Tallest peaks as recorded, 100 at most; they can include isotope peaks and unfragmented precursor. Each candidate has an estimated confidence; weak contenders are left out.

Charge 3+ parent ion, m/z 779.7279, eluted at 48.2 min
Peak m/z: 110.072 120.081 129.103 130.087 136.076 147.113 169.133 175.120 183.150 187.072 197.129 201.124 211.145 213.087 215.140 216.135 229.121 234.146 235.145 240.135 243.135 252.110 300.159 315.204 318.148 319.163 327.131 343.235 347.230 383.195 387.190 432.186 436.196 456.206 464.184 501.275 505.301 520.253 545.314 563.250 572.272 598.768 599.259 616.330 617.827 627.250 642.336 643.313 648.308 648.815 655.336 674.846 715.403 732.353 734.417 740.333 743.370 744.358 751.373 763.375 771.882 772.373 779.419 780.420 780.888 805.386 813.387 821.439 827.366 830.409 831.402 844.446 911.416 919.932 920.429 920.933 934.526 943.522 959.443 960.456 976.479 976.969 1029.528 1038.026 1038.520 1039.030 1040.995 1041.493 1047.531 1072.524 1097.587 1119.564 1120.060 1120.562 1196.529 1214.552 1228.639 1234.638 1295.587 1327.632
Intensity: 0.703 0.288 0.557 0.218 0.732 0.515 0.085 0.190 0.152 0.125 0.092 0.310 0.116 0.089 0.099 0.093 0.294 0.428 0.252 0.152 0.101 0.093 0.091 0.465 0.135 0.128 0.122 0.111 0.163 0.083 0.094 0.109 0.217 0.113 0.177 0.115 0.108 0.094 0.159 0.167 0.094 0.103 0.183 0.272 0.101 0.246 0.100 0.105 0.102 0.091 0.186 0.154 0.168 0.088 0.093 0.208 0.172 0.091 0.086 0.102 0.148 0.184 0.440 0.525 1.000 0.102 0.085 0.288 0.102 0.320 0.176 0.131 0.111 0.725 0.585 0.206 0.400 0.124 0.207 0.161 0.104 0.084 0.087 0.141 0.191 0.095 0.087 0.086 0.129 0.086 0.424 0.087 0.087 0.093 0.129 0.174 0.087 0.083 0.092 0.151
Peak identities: 147.113 is y1 +K; 234.146 is y2 +S; 616.330 is y6; 715.403 is y7 +V; 844.446 is y8 +E; 943.522 is y9 +V; 1228.639 is y12 +GEV; 911.416 is b8; 456.206 is b8^2+; 1295.587 is b12; 648.308 is b12^2+; 129.103 is y1-H2O; 130.087 is y1-NH3; 216.135 is y2-H2O; 315.204 is y3-H2O; 300.159 is y6-NH3^2+; 383.195 is EVGP internal; 520.253 is PGHEV internal; 110.072 is imm. H; 136.076 is imm. Y; 648.815 is b12^2+ M+1
Rank 1: YPMVPGHEVVGEVVEVGPEVSK [strong]
Calculated monoisotopic mass: 2336.1722 Da
Mass error: -4.4 ppm
Explained intensity: 27%
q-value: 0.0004
Probable co-eluting peptide: M[+15.9949]GINPIMM[+15.9949]SAGELESGNAGEPAK, 3+, precursor 779.36. Ions: 318.148 is b3; 743.370 is y8; 959.443 is y10; 1072.524 is y11

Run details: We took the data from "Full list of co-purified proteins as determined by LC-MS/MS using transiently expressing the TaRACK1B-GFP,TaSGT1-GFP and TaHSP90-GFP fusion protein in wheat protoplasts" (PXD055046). Organism of origin: Triticum aestivum. Digestion protease: trypsin. Fragmentation technique: HCD.